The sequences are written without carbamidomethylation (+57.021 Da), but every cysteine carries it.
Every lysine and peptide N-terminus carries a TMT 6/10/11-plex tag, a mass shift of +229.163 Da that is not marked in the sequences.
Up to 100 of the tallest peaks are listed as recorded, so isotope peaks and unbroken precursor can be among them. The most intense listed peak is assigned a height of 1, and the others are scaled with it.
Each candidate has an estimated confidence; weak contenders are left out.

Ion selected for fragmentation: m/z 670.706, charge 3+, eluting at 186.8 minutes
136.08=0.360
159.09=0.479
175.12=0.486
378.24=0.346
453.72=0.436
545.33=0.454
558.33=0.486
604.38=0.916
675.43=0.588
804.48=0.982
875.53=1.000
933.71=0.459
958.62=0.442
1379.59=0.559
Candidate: FLNAEALQSYVAWLR
Certainty: 0.90
Molecular formula: C92[13C]4H145N22[15N]O24; Share of listed intensity explained: 66%; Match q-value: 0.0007; Taxon: Mus musculus; Neutral mass: 2009.096 Da
Peak identities: 175.12 [y1], 545.33 [y4], 604.38 [b3], 675.43 [b4], 804.48 [b5], 875.53 [b6], 136.08 [Y immonium], 159.09 [W immonium]

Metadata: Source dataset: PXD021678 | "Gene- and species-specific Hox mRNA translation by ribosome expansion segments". Sampled organism(s): Mus musculus. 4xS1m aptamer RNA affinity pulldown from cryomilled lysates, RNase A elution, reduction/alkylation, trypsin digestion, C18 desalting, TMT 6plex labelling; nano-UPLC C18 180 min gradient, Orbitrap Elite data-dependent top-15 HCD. Conditions of this sample: strain: FVB; material: embryo lysate; time: embryonic day 11.5; extract: 4xS1m aptamer RNA pulldown, RNase A eluate. Protease for the digest: trypsin. MS instrument: LTQ Orbitrap Elite | fragmentation: HCD. Fragment masses are of low resolution, good to about 0.5 m/z.